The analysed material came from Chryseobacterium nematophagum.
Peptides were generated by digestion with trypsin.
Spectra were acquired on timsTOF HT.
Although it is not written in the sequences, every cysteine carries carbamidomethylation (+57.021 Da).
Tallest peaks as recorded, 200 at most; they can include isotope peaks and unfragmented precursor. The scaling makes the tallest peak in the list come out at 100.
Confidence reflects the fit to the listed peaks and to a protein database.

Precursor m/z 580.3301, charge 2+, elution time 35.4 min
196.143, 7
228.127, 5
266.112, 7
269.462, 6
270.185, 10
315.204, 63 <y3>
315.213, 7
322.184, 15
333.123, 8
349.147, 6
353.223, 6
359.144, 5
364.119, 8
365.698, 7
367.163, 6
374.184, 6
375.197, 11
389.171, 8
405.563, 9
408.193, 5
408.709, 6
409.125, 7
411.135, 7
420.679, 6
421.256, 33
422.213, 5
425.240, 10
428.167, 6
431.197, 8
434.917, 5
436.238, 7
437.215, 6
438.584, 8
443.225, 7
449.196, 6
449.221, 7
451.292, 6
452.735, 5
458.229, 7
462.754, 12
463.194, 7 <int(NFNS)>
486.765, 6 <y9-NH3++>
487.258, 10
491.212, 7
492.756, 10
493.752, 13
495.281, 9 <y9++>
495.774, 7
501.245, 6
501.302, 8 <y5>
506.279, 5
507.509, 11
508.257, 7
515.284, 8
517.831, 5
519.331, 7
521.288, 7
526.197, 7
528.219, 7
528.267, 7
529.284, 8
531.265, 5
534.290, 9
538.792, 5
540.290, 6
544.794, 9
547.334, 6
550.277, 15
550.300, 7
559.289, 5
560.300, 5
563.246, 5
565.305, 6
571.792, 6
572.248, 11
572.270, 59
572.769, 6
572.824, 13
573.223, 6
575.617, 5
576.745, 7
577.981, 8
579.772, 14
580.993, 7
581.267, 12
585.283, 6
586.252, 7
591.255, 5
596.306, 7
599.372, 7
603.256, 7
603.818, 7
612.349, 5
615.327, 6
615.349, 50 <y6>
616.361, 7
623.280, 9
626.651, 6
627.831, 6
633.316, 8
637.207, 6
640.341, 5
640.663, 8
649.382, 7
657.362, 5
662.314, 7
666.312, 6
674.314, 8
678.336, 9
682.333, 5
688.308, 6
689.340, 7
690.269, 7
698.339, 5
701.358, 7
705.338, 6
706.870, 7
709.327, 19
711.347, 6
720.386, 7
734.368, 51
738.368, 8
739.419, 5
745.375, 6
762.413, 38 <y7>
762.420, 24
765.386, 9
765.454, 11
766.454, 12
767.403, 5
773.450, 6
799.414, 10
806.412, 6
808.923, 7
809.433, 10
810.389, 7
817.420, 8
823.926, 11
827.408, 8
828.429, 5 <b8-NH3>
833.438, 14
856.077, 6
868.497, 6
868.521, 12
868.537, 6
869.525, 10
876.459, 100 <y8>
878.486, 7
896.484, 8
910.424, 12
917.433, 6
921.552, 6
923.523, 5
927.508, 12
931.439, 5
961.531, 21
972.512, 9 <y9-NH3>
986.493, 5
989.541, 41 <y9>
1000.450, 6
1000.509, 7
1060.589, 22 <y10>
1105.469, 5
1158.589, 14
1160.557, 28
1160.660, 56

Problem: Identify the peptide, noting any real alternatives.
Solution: VALNFNSVPAK (almost certain, 99%)

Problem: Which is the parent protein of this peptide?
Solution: Uncharacterized protein (D1632_04670, A0A3M7LD73), residues 160 to 170 (other genes whose proteins hold it: 1).

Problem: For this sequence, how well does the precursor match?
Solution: The m/z calculates to 580.3271, so the error is +5.1 ppm.